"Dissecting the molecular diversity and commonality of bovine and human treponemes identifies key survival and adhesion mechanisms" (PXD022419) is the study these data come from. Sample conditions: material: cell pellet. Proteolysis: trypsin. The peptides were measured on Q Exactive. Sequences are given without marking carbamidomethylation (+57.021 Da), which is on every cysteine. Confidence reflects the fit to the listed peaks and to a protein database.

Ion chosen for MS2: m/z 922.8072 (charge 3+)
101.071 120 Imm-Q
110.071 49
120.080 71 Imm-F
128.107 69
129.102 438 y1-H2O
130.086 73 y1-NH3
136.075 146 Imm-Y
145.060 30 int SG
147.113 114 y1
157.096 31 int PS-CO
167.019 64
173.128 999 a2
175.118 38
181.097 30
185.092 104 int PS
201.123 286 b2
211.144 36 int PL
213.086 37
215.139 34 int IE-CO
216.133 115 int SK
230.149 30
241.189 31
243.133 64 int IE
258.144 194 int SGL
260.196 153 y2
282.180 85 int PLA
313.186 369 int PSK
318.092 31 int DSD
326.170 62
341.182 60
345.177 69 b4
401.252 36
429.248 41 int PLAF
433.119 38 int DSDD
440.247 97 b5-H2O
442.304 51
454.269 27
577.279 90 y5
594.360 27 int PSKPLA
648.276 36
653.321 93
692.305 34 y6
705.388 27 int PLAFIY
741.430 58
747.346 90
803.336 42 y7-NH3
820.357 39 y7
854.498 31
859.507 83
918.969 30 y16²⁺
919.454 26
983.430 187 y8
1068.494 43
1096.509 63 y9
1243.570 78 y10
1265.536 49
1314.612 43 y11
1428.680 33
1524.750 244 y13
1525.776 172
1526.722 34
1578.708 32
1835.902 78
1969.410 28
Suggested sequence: TVSGLIETEPSKPLAFIYQDSDDIK (near certain)
PTMs: none; Calculated monoisotopic mass: 2765.4011 Da; Matched intensity: 76%; Source protein: Formate--tetrahydrofolate ligase (fhs, A0AA87TF99); Protein positions: 420-444